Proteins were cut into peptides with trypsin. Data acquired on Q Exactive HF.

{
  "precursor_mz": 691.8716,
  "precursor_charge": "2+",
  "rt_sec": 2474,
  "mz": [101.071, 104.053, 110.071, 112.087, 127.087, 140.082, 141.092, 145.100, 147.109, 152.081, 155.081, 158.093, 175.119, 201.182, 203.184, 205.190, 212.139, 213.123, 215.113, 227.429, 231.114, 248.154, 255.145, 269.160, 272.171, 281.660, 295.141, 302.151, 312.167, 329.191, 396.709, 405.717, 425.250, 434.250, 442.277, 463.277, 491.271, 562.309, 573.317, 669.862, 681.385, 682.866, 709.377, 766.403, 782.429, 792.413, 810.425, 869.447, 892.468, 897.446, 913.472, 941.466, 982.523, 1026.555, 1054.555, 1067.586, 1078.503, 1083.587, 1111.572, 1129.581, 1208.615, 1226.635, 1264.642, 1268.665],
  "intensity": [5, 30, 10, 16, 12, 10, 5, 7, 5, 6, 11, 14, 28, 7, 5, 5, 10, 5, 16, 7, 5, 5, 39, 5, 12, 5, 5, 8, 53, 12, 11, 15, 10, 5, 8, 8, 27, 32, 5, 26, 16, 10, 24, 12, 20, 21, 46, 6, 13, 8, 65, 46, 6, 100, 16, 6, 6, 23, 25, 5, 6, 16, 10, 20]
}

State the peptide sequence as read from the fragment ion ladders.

Neutral precursor mass: 1381.729 Da, from m/z 691.8716 at charge 2+.

y series | from C-terminus | start H2O + H+ (19.018):
y1 175.119: +156.101 = R
y2 272.171: +97.052 = P
y3 329.191: +57.020 = G
y4 442.277: +113.086 = L/I
y5 573.317: +131.040 = M
y(n) 892.468: +319.151 = possibly R + Y
Step from the final y ion to the whole peptide (MH+): 490.27 = E(+57.02) with the terminal +304.21

We read the b series from the N-terminus, starting from a proton (1.007):
b1 491.271: +490.264 = E(+57.02) with the terminal +304.21
b2 562.309: +71.038 = A
b3 709.377: +147.068 = F
b4 810.425: +101.048 = T
b5 941.466: +131.041 = M
b6 1054.555: +113.089 = L/I
b7 1111.572: +57.017 = G
b8 1208.615: +97.043 = P
Difference between MH+ less water and the last b ion: 156.11 = R

Matched peptide: (itraq8)-E(cam)AFTMIGPR. Calculated mass: 1381.733 Da. The mass differences alone cannot distinguish L from I.

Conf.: strong, 90%
Interpreted peaks: 175.12 [y1] | 272.17 [y2] | 329.19 [y3] | 442.28 [y4] | 573.32 [y5] | 892.47 [y8] | 491.27 [b1] | 562.31 [b2] | 709.38 [b3] | 810.43 [b4] | 941.47 [b5] | 1054.56 [b6] | 1111.57 [b7] | 1208.62 [b8] | 158.09 [y1-NH3] | 255.15 [y2-NH3] | 312.17 [y3-NH3] | 425.25 [y4-NH3] | 792.41 [b4-H2O] | 463.28 [a1] | 681.39 [a3] | 782.43 [a4] | 913.47 [a5] | 1026.56 [a6] | 682.87 [precursor-H2O++] | 127.09 [internal GP-CO] | 155.08 [internal GP] | 302.15 [internal MIG] | 104.05 [M immonium] | 112.09 [R-NH3 immonium]